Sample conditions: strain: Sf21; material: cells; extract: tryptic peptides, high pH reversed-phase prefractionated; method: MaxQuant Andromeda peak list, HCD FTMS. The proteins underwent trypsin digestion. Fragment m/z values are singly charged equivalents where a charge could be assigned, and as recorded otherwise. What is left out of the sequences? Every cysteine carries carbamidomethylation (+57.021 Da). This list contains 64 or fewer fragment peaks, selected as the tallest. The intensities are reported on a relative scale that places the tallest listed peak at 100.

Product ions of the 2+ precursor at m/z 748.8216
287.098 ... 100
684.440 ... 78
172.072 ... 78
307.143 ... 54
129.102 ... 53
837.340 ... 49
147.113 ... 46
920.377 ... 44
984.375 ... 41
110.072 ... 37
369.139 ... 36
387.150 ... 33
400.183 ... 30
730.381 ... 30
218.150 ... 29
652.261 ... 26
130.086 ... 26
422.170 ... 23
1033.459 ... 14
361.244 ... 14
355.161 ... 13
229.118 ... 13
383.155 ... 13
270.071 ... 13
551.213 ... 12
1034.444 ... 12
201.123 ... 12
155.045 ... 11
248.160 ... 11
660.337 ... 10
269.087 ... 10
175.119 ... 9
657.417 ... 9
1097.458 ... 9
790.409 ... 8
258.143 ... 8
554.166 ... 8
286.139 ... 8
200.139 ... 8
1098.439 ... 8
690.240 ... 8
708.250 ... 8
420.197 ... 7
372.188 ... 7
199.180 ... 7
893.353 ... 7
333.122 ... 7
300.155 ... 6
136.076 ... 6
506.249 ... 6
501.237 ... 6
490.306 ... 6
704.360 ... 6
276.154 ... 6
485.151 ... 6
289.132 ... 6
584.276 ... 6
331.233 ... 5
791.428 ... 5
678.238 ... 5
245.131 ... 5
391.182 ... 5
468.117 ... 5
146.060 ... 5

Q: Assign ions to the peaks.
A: 129.10 = y1-H2O; 130.09 = y1-NH3; 147.11 = y1; 155.05 = b2-NH3; 172.07 = b2; 201.12 = int(DL-CO); 229.12 = int(DL); 269.09 = b3-H2O; 270.07 = b3-NH3; 286.14 = int(GDL); 287.10 = b3; 289.13 = y2-H2O; 307.14 = y2; 333.12 = int(M(+15.99)GQ); 372.19 = a4; 383.16 = b4-NH3; 400.18 = b4; 422.17 = y3; 551.21 = y4; 652.26 = y5; 837.34 = y7; 920.38 = y8-CH4SO; 984.38 = y8; 1033.46 = y9-CH4SO; 1097.46 = y9

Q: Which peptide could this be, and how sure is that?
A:
- NGDLIM(+15.99)GQTEDCK | 99%

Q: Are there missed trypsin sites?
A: Missed sites: 0.

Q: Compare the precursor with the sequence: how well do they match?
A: From the calculated m/z, 748.8214, an error of +0.2 ppm follows.

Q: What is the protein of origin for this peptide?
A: SFRICE_004798 (SFRICE_004798, A0A2H1V3W4, Spodoptera frugiperda), residues 111 to 123 (other genes whose proteins hold it: 1).

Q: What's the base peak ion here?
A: Ion b3 is the peak at m/z 287.098: the first 3 residues (NGD), charge 1+.